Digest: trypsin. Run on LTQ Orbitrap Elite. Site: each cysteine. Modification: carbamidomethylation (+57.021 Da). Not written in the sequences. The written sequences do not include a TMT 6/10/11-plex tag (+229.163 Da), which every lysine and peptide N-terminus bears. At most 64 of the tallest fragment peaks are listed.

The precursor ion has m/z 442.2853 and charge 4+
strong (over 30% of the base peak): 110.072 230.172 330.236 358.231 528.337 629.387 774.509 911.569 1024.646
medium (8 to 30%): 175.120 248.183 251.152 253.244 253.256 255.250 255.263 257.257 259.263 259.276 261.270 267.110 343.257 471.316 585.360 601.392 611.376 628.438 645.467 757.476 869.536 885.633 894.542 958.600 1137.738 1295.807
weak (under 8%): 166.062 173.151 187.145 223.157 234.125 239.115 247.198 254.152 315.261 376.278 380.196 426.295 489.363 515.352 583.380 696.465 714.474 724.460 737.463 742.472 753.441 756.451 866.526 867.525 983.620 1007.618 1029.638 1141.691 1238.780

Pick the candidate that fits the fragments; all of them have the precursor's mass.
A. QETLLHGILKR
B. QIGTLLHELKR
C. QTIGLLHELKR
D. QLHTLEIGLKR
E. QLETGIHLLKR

The peptide is QIGTLLHELKR (B). b and y ions matched to peaks: 3 for A, 13 for B, 9 for C, 5 for D and 5 for E.

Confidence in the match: secure
Fragment assignments: imm. H = 110.07, y1+ = 175.12, int. LH-CO = 223.16, whole tag = 230.17, int. HE-CO = 239.12, int. LH = 251.15, int. HE = 267.11, a1+ = 330.24, b1+ = 358.23, int. LHE = 380.20, b2+ = 471.32, y2-NH3+ = 515.35, b3+ = 528.34, a4+ = 601.39, b4-H2O+ = 611.38, y3-NH3+ = 628.44, b4+ = 629.39, y3+ = 645.47, a5+ = 714.47, b5-H2O+ = 724.46, b5+ = 742.47, y4-NH3+ = 757.48, y4+ = 774.51, y5-NH3+ = 894.54, y5+ = 911.57, y6-NH3+ = 1007.62, y6+ = 1024.65, y7+ = 1137.74, y8+ = 1238.78, y9+ = 1295.81